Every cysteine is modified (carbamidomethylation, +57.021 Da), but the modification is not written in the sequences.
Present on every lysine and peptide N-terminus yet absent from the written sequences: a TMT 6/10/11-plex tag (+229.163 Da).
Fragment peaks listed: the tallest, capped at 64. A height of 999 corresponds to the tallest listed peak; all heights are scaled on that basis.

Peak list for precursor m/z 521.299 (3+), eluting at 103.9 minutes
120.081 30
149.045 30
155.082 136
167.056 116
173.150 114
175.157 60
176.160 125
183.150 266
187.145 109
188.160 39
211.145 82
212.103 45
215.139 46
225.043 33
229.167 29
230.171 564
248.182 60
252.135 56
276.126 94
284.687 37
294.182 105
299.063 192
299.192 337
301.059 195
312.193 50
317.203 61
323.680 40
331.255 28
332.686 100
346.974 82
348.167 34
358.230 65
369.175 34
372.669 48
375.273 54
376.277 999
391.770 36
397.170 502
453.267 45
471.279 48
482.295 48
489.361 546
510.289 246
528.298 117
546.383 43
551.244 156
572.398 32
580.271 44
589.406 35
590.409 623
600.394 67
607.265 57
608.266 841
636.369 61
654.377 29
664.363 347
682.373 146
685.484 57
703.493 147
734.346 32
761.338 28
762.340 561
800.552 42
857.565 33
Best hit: S(+79.97)PGGPGPLTLK
Confidence: 99%
Intensity explained: 72% | Bond coverage: 9 of 10 | Neutral mass: 1560.875 Da | Order not shown by the fragments: P2-G3
Fragment assignments: 155.082 (int. PG) | 183.150 (int. PL-CO) | 187.145 (int. LT-CO) | 211.145 (int. PL) | 212.103 (int. PGG) | 215.139 (int. LT) | 230.171 (whole tag) | 252.135 (int. PGP) | 294.182 (int. PLT-H2O) | 312.193 (int. PLT) | 369.175 (a1+) | 376.277 (y1+) | 391.770 (y5-H2O++) | 397.170 (b1+) | 453.267 (b3-H3PO4+) | 489.361 (y2+) | 510.289 (b4-H3PO4+) | 551.244 (b3+) | 572.398 (y3-H2O+) | 580.271 (a4+) | 590.409 (y3+) | 608.266 (b4+) | 664.363 (b6-H3PO4+) | 685.484 (y4-H2O+) | 703.493 (y4+) | 734.346 (a6+) | 762.340 (b6+) | 800.552 (y5+) | 857.565 (y6+)

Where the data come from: The sample analysed here came from Mus musculus. Conditions of this sample: material: cultured cortical neurons; time: 14-15 days in vitro; medium: Basal Medium Eagle with B-27, FBS, glucose, L-glutamine; extract: phosphopeptide enrichment; mixed conditions: control vector (channels 126-128C) and Slk knockdown shRNA (channels 129N-131). Digested with trypsin. The instrument in this experiment was Q Exactive; ions were fragmented by HCD.